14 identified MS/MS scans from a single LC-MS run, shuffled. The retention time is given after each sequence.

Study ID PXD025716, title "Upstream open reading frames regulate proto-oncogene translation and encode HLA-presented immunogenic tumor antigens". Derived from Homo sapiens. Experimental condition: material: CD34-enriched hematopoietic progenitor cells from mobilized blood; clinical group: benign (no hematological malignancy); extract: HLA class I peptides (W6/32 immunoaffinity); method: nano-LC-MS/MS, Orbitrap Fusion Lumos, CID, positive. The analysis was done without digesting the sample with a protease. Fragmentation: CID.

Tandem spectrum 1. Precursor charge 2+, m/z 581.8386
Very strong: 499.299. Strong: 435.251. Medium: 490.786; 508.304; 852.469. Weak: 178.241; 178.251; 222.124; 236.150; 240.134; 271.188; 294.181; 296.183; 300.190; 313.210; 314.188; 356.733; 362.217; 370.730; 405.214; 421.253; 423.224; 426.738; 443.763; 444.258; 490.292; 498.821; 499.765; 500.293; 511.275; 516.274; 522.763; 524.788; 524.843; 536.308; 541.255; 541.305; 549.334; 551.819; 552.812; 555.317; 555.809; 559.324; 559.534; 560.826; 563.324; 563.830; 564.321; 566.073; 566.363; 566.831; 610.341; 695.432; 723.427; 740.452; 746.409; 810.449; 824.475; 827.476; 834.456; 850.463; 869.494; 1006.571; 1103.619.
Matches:
* RRSQVIEKF | 0.99
Fragment matches: y2 = 294.181, y3 = 423.224, y4 = 536.308, y7 = 850.463, y8 = 1006.571, b2 = 313.210, b5 2+ = 314.188, b6 = 740.452, b6 2+ = 370.730, b7 = 869.494, b7 2+ = 435.251, b8 2+ = 499.299, y3-H2O = 405.214, y6-NH3 = 746.409, b2-NH3 = 296.183, b4-NH3 = 511.275, b5-NH3 = 610.341, b6-NH3 = 723.427, b6-NH3 2+ = 362.217, b7-NH3 = 852.469, b7-NH3 2+ = 426.738, b8-H2O 2+ = 490.292, b8-NH3 2+ = 490.786
tR = 17.3 min

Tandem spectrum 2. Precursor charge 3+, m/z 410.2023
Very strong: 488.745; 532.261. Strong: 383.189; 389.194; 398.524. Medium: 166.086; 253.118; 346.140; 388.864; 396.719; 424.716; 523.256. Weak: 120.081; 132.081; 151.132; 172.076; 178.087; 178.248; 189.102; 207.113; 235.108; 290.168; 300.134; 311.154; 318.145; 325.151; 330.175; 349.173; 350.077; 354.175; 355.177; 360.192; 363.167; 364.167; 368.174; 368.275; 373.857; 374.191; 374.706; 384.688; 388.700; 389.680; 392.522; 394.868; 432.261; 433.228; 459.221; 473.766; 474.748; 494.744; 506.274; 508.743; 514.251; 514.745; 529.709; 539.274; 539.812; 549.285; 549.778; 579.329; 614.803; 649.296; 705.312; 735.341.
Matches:
* HRFYMIQSF | 0.99
Fragment matches: y1 = 166.086, y2 = 253.118, b5 = 735.341, b5 2+ = 368.174, b6 2+ = 424.716, b7 2+ = 488.745, b8 2+ = 532.261, y2-H2O = 235.108, y3-H2O = 363.167, b8-H2O 2+ = 523.256, precursor 2+ = 614.803, immonium F = 120.081
tR = 52.3 min

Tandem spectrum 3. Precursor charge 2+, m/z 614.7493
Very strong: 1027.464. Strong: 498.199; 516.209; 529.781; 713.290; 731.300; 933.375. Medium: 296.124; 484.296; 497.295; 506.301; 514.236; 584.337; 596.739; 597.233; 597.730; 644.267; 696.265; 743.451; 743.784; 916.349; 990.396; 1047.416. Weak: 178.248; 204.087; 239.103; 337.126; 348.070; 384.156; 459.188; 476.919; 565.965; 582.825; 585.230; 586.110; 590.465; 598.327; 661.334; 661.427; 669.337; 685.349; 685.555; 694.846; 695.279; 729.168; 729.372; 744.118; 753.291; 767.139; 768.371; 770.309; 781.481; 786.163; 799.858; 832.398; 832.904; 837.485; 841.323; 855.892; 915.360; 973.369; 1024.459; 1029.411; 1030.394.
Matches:
* YGYNSQGYGGY | 0.99
Fragment matches: y2 = 239.103, y3 = 296.124, y4 = 459.188, y5 = 516.209, y6 = 644.267, y7 = 731.300, b3 = 384.156, b4 = 498.199, b5 = 585.230, b6 = 713.290, b7 = 770.309, b8 = 933.375, b9 = 990.396, b10 = 1047.416, b6-H2O = 695.279, b6-NH3 = 696.265, b7-NH3 = 753.291, b8-H2O = 915.360, b8-NH3 = 916.349, b9-NH3 = 973.369, b10-H2O = 1029.411, b10-NH3 = 1030.394
tR = 45.9 min

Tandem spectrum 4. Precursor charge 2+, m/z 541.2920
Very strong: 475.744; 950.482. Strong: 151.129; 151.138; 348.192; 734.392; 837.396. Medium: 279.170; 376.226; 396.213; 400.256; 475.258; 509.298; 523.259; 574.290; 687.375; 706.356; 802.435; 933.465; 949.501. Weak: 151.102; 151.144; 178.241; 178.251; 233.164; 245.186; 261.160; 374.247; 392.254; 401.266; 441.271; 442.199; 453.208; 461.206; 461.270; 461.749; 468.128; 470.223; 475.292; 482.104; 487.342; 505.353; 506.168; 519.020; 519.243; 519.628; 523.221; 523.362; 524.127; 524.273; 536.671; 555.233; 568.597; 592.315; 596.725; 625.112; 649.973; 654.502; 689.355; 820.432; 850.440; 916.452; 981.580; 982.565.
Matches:
* FLSPFNMIL | 0.99
Fragment matches: y2 = 245.186, y3 = 376.226, y6 = 734.392, b2 = 261.160, b3 = 348.192, b5 = 592.315, b6 = 706.356, b7 = 837.396, b8 = 950.482, a2 = 233.164
tR = 106.3 min

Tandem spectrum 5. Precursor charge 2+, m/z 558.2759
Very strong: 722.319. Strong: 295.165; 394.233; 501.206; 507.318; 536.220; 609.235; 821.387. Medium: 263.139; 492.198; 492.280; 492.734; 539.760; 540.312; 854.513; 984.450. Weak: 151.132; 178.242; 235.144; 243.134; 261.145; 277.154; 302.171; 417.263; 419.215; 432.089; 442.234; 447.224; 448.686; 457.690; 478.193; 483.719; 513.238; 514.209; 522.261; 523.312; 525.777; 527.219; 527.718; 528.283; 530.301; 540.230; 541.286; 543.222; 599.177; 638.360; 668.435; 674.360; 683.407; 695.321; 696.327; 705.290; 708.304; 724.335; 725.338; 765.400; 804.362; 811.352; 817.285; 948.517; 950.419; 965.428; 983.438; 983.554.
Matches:
* AENYMIVYL | 0.99
Fragment matches: y2 = 295.165, y3 = 394.233, y4 = 507.318, y5 = 638.360, b4 = 478.193, b5 = 609.235, b6 = 722.319, b7 = 821.387, b8 = 984.450, y2-H2O = 277.154, b6-NH3 = 705.290, b7-NH3 = 804.362, int VY-CO = 235.144, int VY = 263.139
Further peaks fit a co-eluting peptide: KVLDVLWEL [z=2] - y2 = 261.145, y3 = 447.224, b6 = 668.435, b7 = 854.513, b8 = 983.554
tR = 83.9 min

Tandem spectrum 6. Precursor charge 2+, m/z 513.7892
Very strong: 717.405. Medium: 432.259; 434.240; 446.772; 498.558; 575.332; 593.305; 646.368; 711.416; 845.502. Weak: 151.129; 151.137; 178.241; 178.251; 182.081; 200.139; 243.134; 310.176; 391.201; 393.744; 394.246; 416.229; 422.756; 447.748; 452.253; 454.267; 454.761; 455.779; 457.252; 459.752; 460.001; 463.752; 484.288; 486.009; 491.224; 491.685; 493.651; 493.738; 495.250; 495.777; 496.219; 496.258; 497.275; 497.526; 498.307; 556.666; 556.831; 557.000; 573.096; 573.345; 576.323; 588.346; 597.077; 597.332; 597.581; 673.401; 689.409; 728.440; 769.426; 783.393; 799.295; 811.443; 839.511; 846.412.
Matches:
* TRFGIAAKY | 0.99
Fragment matches: y1 = 182.081, y2 = 310.176, y4 = 452.253, y7 = 769.426, b5 = 575.332, b6 = 646.368, b7 = 717.405, b8 = 845.502, y4-H2O = 434.240, a7 = 689.409
tR = 32.1 min

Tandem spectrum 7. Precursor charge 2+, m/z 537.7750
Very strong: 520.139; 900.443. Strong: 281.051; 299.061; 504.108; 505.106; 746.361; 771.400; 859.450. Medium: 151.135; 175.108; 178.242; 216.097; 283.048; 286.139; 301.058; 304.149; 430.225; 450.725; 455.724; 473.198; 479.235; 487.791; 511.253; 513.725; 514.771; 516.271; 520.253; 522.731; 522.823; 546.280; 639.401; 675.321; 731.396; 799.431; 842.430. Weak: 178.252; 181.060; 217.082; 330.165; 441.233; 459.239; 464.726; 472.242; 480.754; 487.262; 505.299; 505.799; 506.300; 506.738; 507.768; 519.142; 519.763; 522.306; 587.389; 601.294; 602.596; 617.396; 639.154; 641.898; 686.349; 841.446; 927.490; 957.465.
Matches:
* SQQEKGIEGV | 0.99
Fragment matches: y2 = 175.108, y3 = 304.149, y7 = 731.396, y8 = 859.450, y8 2+ = 430.225, b2 = 216.097, b4 = 473.198, b5 = 601.294, b7 = 771.400, b8 = 900.443, b8 2+ = 450.725, b9 = 957.465, b9 2+ = 479.235, y3-H2O = 286.139, y8-H2O = 841.446, y8-NH3 = 842.430
tR = 19.0 min

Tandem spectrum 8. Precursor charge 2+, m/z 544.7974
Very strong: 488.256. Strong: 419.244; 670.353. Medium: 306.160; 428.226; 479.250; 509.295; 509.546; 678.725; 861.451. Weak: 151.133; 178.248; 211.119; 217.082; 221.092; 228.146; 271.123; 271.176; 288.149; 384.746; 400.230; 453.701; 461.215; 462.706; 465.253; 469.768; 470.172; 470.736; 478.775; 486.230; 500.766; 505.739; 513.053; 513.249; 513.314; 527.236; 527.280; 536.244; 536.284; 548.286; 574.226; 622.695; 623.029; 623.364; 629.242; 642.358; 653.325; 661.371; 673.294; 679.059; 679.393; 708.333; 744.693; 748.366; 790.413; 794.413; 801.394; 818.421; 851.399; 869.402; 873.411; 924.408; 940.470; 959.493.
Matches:
* ARAELEMRL | 0.99
Fragment matches: y3 = 419.244, y4 = 548.286, y5 = 661.371, y6 = 790.413, y7 = 861.451, b2 = 228.146, b4 = 428.226, b6 = 670.353, b7 = 801.394, b8 2+ = 479.250, y2-NH3 = 271.176, y8-NH3 2+ = 500.766, b2-NH3 = 211.119, b6-NH3 = 653.325, b8-NH3 = 940.470, b8-NH3 2+ = 470.736, a4 = 400.230, a6 = 642.358, precursor-NH3 2+ = 536.284
tR = 37.0 min

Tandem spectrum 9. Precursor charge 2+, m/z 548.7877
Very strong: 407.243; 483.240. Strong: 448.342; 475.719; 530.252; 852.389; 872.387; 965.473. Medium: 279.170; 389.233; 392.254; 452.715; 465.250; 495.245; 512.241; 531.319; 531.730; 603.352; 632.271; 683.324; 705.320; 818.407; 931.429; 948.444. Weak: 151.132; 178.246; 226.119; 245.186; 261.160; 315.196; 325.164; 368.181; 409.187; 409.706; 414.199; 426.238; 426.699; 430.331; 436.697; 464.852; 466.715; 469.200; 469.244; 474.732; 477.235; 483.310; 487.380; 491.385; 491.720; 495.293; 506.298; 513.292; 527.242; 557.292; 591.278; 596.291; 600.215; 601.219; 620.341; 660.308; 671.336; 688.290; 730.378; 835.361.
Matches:
* FSLENNFLL | 0.98
Fragment matches: y2 = 245.186, y3 = 392.254, y4 = 506.298, y5 = 620.341, b4 = 477.235, b5 = 591.278, b6 = 705.320, b7 = 852.389, b8 = 965.473, b6-NH3 = 688.290, b7-NH3 = 835.361, b8-NH3 = 948.444
tR = 91.2 min

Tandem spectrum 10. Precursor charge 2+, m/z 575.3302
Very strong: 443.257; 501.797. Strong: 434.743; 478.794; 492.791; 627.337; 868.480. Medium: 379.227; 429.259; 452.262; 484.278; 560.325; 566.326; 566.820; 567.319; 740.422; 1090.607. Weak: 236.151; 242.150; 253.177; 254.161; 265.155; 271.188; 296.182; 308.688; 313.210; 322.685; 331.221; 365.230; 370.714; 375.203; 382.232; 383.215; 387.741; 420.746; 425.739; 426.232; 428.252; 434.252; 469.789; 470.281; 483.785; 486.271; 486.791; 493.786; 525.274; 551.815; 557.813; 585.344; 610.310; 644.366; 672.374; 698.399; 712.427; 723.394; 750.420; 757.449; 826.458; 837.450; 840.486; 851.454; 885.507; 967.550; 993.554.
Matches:
* RRSPFLQVF | 0.99
Fragment matches: y2 = 265.155, y6 = 750.420, y7 = 837.450, y8 = 993.554, b2 = 313.210, b5 = 644.366, b5 2+ = 322.685, b6 = 757.449, b6 2+ = 379.227, b7 = 885.507, b7 2+ = 443.257, b8 2+ = 492.791, y3-H2O = 375.203, b2-NH3 = 296.182, b3-H2O = 382.232, b3-NH3 = 383.215, b5-NH3 = 627.337, b6-NH3 = 740.422, b6-NH3 2+ = 370.714, b7-NH3 = 868.480, b7-H2O 2+ = 434.252, b7-NH3 2+ = 434.743, b8-NH3 = 967.550, b8-H2O 2+ = 483.785, b8-NH3 2+ = 484.278, precursor-H2O 2+ = 566.326, precursor-NH3 2+ = 566.820, int LQ = 242.150, int PFLQ = 486.271, int PFLQV = 585.344, precursor-NH3 2+ 13C = 567.319
tR = 50.6 min

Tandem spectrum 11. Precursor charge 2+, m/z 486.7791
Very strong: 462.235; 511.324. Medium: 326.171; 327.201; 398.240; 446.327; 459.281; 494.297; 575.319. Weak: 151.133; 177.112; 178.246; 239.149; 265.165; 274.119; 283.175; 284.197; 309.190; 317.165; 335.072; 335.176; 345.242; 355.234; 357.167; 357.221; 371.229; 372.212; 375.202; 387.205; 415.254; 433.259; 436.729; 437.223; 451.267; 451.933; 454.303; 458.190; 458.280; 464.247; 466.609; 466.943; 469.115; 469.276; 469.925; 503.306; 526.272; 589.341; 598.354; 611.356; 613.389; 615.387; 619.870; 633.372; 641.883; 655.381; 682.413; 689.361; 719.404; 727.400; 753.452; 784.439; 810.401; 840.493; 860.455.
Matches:
* GLLNISWGL | 0.99
Fragment matches: y3 = 375.202, y4 = 462.235, y5 = 575.319, y6 = 689.361, b3 = 284.197, b4 = 398.240, b5 = 511.324, b6 = 598.354, b7 = 784.439, b5-NH3 = 494.297, int SW = 274.119, int ISW = 387.205, int LLNI = 454.303
tR = 96.7 min

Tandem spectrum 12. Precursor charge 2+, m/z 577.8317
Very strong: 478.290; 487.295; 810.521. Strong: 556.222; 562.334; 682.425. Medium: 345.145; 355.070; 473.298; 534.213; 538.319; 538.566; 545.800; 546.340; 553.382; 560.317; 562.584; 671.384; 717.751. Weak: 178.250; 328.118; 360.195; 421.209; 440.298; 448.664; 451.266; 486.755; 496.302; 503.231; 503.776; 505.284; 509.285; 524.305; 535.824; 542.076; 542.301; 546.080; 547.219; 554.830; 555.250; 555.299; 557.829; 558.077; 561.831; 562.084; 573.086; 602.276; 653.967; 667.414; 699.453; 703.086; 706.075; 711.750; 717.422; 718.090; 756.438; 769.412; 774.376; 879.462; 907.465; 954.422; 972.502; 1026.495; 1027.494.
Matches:
* ARVIIEKYY | 0.99
Fragment matches: y2 = 345.145, y4 = 602.276, b4 = 440.298, b5 = 553.382, b6 = 682.425, b7 = 810.521, b8 2+ = 487.295, b8-H2O 2+ = 478.290, int EKY = 421.209
tR = 36.3 min

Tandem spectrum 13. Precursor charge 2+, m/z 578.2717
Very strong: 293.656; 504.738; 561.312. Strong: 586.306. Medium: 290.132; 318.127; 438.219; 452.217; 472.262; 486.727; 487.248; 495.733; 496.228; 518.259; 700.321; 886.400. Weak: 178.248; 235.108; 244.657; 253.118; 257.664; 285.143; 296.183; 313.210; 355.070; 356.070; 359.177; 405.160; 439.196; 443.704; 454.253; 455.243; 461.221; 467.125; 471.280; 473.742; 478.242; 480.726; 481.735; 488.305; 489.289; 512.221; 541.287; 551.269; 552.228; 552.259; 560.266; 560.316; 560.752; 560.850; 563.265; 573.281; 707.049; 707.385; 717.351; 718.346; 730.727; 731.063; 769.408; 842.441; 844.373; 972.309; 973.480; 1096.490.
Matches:
* RRSADMWSF | 0.99
Fragment matches: y2 = 253.118, y3 = 439.196, b2 = 313.210, b4 = 471.280, b5 = 586.306, b5 2+ = 293.656, b6 = 717.351, b6 2+ = 359.177, b7 2+ = 452.217, b8 2+ = 495.733, y2-H2O = 235.108, y4-H2O = 552.228, b2-NH3 = 296.183, b4-NH3 = 454.253, b5-NH3 2+ = 285.143, b6-NH3 = 700.321, b7-NH3 = 886.400, b7-NH3 2+ = 443.704, b8-H2O 2+ = 486.727, int MWS = 405.160
tR = 42.6 min

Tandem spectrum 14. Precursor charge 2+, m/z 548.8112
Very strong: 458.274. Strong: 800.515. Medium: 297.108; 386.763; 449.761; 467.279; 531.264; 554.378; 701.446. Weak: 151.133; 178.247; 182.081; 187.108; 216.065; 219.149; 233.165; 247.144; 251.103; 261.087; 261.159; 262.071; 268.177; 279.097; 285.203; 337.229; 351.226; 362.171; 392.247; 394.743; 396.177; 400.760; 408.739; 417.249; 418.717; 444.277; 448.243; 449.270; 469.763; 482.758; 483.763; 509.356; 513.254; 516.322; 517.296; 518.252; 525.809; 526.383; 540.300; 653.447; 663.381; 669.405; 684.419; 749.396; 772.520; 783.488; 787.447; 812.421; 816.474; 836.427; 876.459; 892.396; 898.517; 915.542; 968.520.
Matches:
* KRVGIFVDY | 0.99
Fragment matches: y1 = 182.081, y2 = 297.108, y3 = 396.177, y7 = 812.421, y8 = 968.520, b2 = 285.203, b5 = 554.378, b6 = 701.446, b6 2+ = 351.226, b7 = 800.515, b7 2+ = 400.760, b8 = 915.542, b8 2+ = 458.274, y2-H2O = 279.097, b2-NH3 = 268.177, b6-NH3 = 684.419, b7-NH3 = 783.488, b7-NH3 2+ = 392.247, b8-NH3 = 898.517, b8-H2O 2+ = 449.270, b8-NH3 2+ = 449.761, a5 = 526.383, a7 = 772.520, precursor-NH3 2+ = 540.300, int FV-CO = 219.149, int IF-CO = 233.165, int FV = 247.144, int IF = 261.159, int FVD = 362.171, int VGIF = 417.249
tR = 43.2 min